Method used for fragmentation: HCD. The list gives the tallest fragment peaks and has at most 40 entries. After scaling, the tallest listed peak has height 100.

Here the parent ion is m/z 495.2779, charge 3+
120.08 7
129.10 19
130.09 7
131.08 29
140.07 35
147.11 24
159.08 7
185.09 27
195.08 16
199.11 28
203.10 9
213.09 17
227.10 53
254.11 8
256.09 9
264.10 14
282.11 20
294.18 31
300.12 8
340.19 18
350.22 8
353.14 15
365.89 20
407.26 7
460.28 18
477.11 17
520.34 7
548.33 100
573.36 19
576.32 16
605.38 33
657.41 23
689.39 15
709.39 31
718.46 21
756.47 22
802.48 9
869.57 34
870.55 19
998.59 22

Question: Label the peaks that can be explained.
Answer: 147.11 [y(1) +K] | 294.18 [y(2) +F] | 407.26 [y(3) +L] | 520.34 [y(4) +I] | 657.41 [y(5) +H] | 756.47 [y(6) +V] | 869.57 [y(7) +L] | 998.59 [y(8) +E] | 548.33 [y(9)++ +P] | 129.10 [y(1)-H2O] | 130.09 [y(1)-NH3] | 213.09 [b(2)-H2O] | 300.12 [b(3)-H2O] | 203.10 [a(2)] | 340.19 [internal-PEL] | 350.22 [internal-LVH] | 576.32 [internal-PELVH] | 689.39 [internal-PELVHI] | 120.08 [imm F]

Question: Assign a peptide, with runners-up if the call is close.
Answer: ETSAPELVHILFK (confidence 99%)

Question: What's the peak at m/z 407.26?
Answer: The annotation at m/z 407.26 is y(3), which stands for the last 3 residues (LFK), charge 1+.

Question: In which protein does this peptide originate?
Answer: Epidermal growth factor receptor kinase substrate 8-like protein 3 (EPS8L3, Q8TE67), residues 307 to 319.

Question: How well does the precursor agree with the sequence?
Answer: The calculated m/z comes out at 495.2767, for an error of +2.5 ppm.